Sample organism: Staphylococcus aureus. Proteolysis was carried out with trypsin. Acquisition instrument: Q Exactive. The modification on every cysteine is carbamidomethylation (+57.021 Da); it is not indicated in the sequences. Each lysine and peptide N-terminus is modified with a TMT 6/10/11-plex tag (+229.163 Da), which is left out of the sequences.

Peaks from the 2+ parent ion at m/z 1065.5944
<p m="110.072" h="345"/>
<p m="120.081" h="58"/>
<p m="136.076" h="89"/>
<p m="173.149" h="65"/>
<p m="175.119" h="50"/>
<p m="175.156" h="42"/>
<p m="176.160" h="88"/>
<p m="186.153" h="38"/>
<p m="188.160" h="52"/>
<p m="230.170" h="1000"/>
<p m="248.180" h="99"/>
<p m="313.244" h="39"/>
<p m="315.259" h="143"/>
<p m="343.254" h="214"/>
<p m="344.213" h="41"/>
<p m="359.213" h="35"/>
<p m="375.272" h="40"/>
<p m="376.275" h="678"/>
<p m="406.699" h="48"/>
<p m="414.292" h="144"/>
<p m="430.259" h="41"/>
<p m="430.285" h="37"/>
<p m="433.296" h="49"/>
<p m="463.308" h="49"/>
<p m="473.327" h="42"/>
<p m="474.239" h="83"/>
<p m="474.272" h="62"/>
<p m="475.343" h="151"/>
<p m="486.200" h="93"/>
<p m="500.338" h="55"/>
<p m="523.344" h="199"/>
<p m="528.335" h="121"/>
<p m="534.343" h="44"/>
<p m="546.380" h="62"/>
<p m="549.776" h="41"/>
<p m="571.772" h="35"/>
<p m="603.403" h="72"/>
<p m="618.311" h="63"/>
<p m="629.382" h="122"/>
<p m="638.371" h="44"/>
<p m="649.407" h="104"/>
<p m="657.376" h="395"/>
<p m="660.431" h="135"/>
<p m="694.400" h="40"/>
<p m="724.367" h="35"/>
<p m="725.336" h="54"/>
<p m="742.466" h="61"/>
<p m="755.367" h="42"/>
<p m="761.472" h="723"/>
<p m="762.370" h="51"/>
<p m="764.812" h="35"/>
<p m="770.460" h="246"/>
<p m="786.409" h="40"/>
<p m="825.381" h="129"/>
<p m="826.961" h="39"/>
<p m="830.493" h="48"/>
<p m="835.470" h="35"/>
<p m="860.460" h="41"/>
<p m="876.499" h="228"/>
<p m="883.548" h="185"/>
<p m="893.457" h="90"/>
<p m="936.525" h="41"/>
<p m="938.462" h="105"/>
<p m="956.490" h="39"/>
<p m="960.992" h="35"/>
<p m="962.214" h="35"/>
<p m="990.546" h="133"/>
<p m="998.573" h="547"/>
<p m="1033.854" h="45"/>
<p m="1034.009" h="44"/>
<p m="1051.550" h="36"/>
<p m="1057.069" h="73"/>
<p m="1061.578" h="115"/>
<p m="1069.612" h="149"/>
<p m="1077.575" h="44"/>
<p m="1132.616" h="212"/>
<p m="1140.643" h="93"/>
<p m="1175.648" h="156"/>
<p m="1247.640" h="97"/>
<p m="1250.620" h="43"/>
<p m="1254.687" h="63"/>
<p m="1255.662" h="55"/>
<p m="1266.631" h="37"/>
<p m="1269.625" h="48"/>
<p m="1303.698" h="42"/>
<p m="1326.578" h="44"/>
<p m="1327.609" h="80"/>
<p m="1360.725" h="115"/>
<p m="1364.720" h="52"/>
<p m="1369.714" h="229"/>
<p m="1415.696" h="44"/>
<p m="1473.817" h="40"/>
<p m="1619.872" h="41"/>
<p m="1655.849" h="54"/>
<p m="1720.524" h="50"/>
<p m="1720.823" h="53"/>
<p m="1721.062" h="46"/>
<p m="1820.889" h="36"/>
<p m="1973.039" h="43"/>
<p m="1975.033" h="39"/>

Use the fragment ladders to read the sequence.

The precursor's neutral mass is 2129.174 Da, given m/z 1065.5944 and charge 2+.

From a start of water plus a proton (19.018), the y ions read from the C-terminal end:
y1 376.275: +357.257 = K(+229.16)
y2 475.343: +99.068 = V
y3 546.380: +71.037 = A
y4 603.403: +57.023 = G
y5 660.431: +57.028 = G
y6 761.472: +101.041 = T
y7 876.499: +115.027 = maybe D
y8 990.546: +114.047 = N
y9 1061.578: +71.032 = A
y10 1132.616: +71.038 = A
y11 1247.640: +115.024 = D
y12 1360.725: +113.085 = L/I
y13 1473.817: +113.092 = L/I
Delta (MH+ - last y): 656.36 = an unresolved gap

b fragments, read from the N-terminus, starting with one proton (1.007):
b1 343.254: +342.247 = L/I with the terminal +229.16
b2 414.292: +71.038 = A
b3 528.335: +114.043 = N
b4 657.376: +129.041 = E
b5 770.460: +113.084 = L/I
b6 883.548: +113.088 = L/I
b7 998.573: +115.025 = D
b8 1069.612: +71.039 = A
b9 1140.643: +71.031 = A
b10 1254.687: +114.044 = N
b11 1369.714: +115.027 = maybe D
b? 1655.849: +286.135 = an unresolved gap
The whole peptide (MH+ - H2O) lies 456.32 above the last b ion, matching tentatively K(+229.16) + V, order unknown

Sequence with mass gaps: LANELLDAAN[115.027 Da]TGGAVK. I and L are not distinguished.

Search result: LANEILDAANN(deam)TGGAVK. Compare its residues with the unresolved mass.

Gap 115.027 -> N(deam) (115.027)
The whole peptide comes to 2129.173 Da, against 2129.174 measured.

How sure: 99%
Matched peaks: y1+ = 376.275; y2+ = 475.343; y3+ = 546.380; y4+ = 603.403; y5+ = 660.431; y6+ = 761.472; y7+ = 876.499; y8+ = 990.546; y9+ = 1061.578; y10+ = 1132.616; y11+ = 1247.640; y12+ = 1360.725; y13+ = 1473.817; b1+ = 343.254; b2+ = 414.292; b3+ = 528.335; b4+ = 657.376; b5+ = 770.460; b6+ = 883.548; b7+ = 998.573; b8+ = 1069.612; b9+ = 1140.643; b10+ = 1254.687; b11+ = 1369.714; b15+ = 1655.849; a1+ = 315.259; a3+ = 500.338; a4+ = 629.382; a5+ = 742.466; cleaved tag = 230.170